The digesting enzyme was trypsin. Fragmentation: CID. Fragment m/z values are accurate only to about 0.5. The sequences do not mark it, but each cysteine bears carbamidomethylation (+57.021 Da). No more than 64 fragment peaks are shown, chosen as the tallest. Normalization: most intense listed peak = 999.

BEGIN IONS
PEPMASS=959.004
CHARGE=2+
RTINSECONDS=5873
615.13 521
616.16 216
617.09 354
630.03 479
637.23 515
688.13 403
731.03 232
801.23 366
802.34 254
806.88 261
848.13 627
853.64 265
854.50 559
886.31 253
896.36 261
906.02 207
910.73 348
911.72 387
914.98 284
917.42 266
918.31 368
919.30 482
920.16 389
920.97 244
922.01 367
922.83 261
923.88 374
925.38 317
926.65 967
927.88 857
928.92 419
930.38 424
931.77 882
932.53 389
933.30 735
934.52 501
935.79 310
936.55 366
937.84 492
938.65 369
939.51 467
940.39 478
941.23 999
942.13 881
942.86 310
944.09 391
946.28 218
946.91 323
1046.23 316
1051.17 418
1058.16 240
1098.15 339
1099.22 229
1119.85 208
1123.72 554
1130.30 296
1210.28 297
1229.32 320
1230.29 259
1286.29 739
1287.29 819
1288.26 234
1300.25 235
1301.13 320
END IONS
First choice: unknown